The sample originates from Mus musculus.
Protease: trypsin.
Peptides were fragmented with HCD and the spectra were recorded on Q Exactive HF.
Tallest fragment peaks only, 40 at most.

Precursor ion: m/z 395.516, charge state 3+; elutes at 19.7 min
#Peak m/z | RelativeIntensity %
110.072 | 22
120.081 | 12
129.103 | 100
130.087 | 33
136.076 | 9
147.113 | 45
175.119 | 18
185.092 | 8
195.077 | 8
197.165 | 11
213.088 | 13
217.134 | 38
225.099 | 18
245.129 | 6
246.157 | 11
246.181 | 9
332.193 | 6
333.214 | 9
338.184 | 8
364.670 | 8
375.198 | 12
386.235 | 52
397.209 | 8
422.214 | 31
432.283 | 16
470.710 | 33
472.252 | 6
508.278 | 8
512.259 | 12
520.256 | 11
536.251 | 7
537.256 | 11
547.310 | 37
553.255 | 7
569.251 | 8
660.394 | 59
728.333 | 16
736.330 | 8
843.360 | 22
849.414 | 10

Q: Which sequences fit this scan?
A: PFPDSEHEAR
Chance of being right: 99%

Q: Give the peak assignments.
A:
175.119,y1
246.157,y2
375.198,y3
512.259,y4
728.333,y6
364.670,y6²⁺
843.360,y7
470.710,y8²⁺
245.129,b2
217.134,a2
110.072,Imm-H
120.081,Imm-F

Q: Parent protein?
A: Cis-aconitate decarboxylase (Acod1, P54987), residues 323 to 332.

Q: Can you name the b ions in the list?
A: b2.

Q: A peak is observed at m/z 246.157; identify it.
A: The ion at m/z 246.157 is y2, corresponding to the last 2 residues (AR), charge 1+.

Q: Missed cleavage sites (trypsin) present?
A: No missed cleavages.